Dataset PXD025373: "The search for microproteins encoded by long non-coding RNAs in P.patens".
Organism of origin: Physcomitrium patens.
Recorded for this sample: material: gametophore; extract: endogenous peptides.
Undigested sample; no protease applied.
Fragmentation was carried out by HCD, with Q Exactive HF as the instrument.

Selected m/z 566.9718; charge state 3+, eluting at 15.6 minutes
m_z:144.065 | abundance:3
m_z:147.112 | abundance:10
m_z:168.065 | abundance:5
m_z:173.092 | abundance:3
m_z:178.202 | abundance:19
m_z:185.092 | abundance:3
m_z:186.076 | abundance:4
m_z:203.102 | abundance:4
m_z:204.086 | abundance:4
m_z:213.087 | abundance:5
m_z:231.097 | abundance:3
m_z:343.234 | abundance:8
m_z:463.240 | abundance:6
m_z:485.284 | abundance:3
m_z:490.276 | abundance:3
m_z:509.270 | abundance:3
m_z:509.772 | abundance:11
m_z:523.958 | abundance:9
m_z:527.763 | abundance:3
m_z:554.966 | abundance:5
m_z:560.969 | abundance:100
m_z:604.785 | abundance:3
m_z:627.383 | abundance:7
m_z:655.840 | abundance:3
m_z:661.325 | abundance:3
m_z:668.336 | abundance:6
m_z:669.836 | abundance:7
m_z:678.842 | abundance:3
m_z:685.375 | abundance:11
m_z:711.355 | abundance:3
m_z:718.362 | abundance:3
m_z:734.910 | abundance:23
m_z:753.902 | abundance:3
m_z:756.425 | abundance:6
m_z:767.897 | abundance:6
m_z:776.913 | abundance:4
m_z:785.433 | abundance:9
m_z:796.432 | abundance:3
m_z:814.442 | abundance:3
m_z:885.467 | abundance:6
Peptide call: ETVERAKEEGNLPVK
Assignment confidence: 0.99
Calculated mass: 1697.8948 Da
Share of listed intensity explained: 76%
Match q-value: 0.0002
Fragment ions:
147.112 → y1
203.102 → a2
213.087 → b2-H2O
231.097 → b2
343.234 → y3
463.240 → b8-H2O^2+
485.284 → internal-ERAK
490.276 → y13^3+
523.958 → y14^3+
527.763 → b9-H2O^2+
560.969 → parent-H2O^3+
627.383 → y6
668.336 → b6-H2O
669.836 → b12-H2O^2+
678.842 → b12^2+
685.375 → y12^2+
718.362 → b13-H2O^2+
734.910 → y13^2+
756.425 → y7
767.897 → b14-H2O^2+
785.433 → y14^2+
796.432 → b7-H2O
814.442 → b7
885.467 → y8